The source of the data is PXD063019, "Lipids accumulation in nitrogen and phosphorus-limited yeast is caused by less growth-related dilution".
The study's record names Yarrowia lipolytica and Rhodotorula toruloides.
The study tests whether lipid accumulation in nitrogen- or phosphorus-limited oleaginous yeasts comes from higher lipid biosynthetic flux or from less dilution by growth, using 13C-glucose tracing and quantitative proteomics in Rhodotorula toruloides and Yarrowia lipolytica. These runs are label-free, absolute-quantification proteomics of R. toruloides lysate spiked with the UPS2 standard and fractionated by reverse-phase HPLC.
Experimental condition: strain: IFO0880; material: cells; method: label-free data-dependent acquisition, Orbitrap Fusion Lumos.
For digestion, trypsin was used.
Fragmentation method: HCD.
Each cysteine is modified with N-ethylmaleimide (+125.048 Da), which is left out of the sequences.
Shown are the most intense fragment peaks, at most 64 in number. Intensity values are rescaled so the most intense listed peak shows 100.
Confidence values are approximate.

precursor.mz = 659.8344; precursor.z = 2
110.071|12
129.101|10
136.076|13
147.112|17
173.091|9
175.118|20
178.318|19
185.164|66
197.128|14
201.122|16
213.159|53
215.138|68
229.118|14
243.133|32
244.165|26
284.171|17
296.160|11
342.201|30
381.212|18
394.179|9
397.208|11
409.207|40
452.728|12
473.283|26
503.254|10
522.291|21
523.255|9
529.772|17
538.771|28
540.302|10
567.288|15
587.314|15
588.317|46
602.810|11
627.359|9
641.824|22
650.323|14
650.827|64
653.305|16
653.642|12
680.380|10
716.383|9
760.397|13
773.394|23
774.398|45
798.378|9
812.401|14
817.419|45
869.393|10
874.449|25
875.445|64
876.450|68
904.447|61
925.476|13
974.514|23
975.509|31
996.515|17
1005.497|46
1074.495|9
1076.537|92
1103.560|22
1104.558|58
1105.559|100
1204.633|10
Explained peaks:
mz,ion
147.112,y1
284.171,y2
760.397,y6
817.419,y7
409.207,y7(2+)
904.447,y8
452.728,y8(2+)
1005.497,y9
503.254,y9(2+)
1076.537,y10
538.771,y10(2+)
243.133,b2
129.101,y1-H2O
529.772,y10-H2O(2+)
296.160,b3-H2O
397.208,b4-H2O
215.138,a2
650.827,p-H2O(2+)
110.071,H immonium
ID: EIATSGVTFEHK, probability 99%
Mods: none | Chemical formula: C58H91N15O20 | Precursor mass error: -1.7 ppm | Intensity explained: 36% | Bonds covered: 7 of 11